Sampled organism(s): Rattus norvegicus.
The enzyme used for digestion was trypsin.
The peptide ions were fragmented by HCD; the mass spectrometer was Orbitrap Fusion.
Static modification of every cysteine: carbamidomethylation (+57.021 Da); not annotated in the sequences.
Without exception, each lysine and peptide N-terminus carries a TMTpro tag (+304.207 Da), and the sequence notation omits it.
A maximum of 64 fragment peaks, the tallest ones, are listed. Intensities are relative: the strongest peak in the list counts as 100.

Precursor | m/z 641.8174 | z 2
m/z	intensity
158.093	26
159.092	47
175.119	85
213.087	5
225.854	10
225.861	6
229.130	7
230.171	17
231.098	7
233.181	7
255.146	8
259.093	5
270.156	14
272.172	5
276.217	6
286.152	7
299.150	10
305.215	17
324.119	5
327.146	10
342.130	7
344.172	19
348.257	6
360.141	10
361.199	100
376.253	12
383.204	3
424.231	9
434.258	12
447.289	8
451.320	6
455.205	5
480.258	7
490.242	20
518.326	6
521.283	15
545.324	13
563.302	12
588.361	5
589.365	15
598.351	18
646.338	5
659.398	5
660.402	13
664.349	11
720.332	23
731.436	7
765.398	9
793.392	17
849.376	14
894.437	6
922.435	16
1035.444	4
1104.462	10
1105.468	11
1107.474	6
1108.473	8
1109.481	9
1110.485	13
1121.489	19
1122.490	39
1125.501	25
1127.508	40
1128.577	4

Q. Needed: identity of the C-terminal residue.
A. Arginine, R.

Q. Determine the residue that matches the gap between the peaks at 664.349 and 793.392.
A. Gap of 129.043 observed, consistent with residue mass 129.043 for glutamate (E).

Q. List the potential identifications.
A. EETEEWR (99%)

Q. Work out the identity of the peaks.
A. 158.093 is y1-17, 159.092 is imm(W), 175.119 is y1, 213.087 is internal ET-18, 231.098 is internal ET, 259.093 is internal EE, 305.215 is whole tag, 342.130 is internal ETE-18, 344.172 is y2-17, 360.141 is internal ETE, 361.199 is y2, 434.258 is b1, 490.242 is y3, 563.302 is b2, 646.338 is b3-18, 664.349 is b3, 720.332 is y5, 765.398 is a4, 793.392 is b4, 849.376 is y6, 894.437 is a5, 922.435 is b5